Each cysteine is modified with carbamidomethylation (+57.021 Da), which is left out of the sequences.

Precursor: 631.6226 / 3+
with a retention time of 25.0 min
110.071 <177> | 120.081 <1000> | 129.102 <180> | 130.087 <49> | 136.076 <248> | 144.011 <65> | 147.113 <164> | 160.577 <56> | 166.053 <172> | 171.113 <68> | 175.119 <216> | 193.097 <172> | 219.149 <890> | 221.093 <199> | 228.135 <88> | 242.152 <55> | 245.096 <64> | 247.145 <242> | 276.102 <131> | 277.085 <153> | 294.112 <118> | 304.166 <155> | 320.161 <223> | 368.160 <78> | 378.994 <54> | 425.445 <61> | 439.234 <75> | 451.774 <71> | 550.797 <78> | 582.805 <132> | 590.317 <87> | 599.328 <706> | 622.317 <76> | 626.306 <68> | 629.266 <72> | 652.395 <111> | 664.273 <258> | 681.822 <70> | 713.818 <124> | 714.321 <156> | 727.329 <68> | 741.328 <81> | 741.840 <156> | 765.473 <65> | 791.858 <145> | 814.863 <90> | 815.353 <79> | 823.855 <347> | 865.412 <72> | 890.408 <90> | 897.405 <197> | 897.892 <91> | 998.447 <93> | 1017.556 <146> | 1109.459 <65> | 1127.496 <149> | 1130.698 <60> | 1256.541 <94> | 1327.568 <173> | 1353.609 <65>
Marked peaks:
- 166.053: y1 +M(ox)
- 294.112: y2 +Q
- 998.447: y8
- 1127.496: y9 +E
- 1256.541: y10 +E
- 1327.568: y11 +A
- 664.273: y11++
- 713.818: y12++ +V
- 823.855: y14++ +GY
- 897.405: y15++ +F
- 247.145: b2 +VF
- 304.166: b3 +G
- 276.102: y2-H2O
- 277.085: y2-NH3
- 1109.459: y9-H2O
- 681.822: y12-CH4SO++
- 791.858: y14-CH4SO++
- 814.863: y14-H2O++
- 815.353: y14-NH3++
- 219.149: a2
- 171.113: internal-VA
- 193.097: internal-GY-CO
- 221.093: internal-GY
- 242.152: internal-LQ
- 320.161: internal-GYV
- 368.160: internal-FGY
- 110.071: immonium H
- 120.081: immonium F
- 136.076: immonium Y
- 714.321: y12++ M+1
Peptide: VFGYVAEESEHHTLQM(ox)
Confidence in the match: high
Error: +2.6 ppm
Bonds covered: 10 of 15
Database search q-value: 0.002
Peptide ends: one end was not made by the enzyme
Residues whose order the peaks leave open: S9-L14

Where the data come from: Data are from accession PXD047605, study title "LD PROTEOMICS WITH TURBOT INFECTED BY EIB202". The sample material stems from Scophthalmus maximus. Recorded for this sample: material: liver lipid droplets; time: 48 hours post-injection; treatment: PBS injection (control). Cleavage enzyme: trypsin. The peptide ions were fragmented by HCD; the mass spectrometer was Q Exactive HF.